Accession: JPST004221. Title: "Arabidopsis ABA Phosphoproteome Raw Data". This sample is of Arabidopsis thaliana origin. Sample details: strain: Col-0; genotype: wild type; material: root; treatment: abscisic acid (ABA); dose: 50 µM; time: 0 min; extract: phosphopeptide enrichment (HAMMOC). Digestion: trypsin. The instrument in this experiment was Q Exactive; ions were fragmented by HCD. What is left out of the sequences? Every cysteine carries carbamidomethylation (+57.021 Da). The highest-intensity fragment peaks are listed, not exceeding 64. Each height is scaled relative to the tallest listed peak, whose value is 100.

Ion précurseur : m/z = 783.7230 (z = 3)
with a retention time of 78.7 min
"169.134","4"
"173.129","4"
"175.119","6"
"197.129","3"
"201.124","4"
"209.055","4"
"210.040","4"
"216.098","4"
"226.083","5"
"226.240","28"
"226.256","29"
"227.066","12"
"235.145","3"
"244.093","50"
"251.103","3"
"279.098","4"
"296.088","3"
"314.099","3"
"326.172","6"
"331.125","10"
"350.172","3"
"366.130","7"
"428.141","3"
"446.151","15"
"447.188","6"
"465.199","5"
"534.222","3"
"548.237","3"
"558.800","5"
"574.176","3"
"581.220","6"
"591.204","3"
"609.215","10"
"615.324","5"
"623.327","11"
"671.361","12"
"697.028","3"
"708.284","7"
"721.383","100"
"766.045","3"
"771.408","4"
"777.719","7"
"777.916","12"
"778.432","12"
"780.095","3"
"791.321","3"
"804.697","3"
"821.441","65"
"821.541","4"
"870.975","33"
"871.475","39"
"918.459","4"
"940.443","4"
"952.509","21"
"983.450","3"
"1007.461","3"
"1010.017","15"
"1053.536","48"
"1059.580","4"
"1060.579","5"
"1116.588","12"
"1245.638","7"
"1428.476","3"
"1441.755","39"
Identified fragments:
175.119 y(1)
671.361 y(5)
1059.580 y(8)
1116.588 y(9)
558.800 y(9)++
1245.638 y(10)
623.327 y(10)++
1441.755 y(12)
721.383 y(12)++
821.441 y(14)++
870.975 y(15)++
952.509 y(16)++
1010.017 y(17)++
1053.536 y(18)++
244.093 b(2)
331.125 b(3)
446.151 b(4)
609.215 b(5)
708.284 b(6)
226.083 b(2)-H2O
227.066 b(2)-NH3
314.099 b(3)-NH3
428.141 b(4)-H2O
591.204 b(5)-H2O
216.098 a(2)
581.220 a(5)
777.719 precursor-H2O+++
169.134 internal PV-CO
173.129 internal SI-CO
197.129 internal PV
201.124 internal SI
251.103 internal DY-CO
279.098 internal DY
326.172 internal PVE
350.172 internal YVS
366.130 internal SDY
447.188 internal EGPY
465.199 internal SDYV
871.475 y(15)++ isotope
1060.579 y(8) isotope
Putative IDs:
#1 DQSDYVSIPVEGPYKPVHYR [0.99]
Calculated mass: 2348.1437 Da
Precursor mass error: +1.5 ppm
Matched intensity: 81%
Organism: Arabidopsis thaliana
Order not fixed by the main ion series: D1-Q2, S7-I8, P9-V10, P13-K15, P16-Y19